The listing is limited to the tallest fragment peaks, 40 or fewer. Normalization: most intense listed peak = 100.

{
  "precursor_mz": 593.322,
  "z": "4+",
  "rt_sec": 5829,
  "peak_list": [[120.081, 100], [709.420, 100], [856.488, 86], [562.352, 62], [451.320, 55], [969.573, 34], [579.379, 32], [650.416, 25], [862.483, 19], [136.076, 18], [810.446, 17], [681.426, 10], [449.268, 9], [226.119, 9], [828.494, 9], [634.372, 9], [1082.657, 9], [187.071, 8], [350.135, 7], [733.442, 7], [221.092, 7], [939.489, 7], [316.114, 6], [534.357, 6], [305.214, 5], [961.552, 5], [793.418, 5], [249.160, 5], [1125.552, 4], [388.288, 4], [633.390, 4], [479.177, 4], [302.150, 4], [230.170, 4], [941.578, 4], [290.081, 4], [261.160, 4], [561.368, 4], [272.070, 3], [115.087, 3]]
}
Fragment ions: 120.08 -> imm F; 709.42 -> b4; 856.49 -> b5; 562.35 -> b3; 451.32 -> y1; 969.57 -> b6; 579.38 -> y2; 650.42 -> y3; 136.08 -> imm Y; 810.45 -> y4; 681.43 -> a4; 449.27 -> b2; 828.49 -> a5; 1082.66 -> b7; 187.07 -> int GE; 350.14 -> int YGE; 221.09 -> int YG; 939.49 -> y5; 316.11 -> int GEE; 534.36 -> a3; 305.21 -> intact tag; 793.42 -> y4-NH3; 1125.55 -> y7; 633.39 -> y3-NH3; 479.18 -> int YGEE; 941.58 -> a6; 290.08 -> int EC(cam); 261.16 -> int LF; 561.37 -> y2-H2O; 272.07 -> int EC(cam)-H2O
Peptide candidates:
#1 (tmtpro)-GSLFFLLYGEEC(cam)AQK(tmtpro) - 0.99
Modifications: a TMTpro tag on the N-terminus, carbamidomethylation on C12 and a TMTpro tag on K15 | Molecular formula: C97[13C]14H170N20[15N]4O30S | Calculated monoisotopic mass: 2369.2587 Da | Share of listed intensity explained: 90% | Precursor neutral mass: 2369.259 Da | Residues whose order the peaks leave open: G1-S2, G9-E10

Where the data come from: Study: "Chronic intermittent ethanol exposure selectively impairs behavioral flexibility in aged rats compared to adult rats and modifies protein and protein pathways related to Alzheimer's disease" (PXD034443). The biological material was derived from Rattus norvegicus. The enzyme used for digestion was trypsin. Which instrument? Q Exactive HF.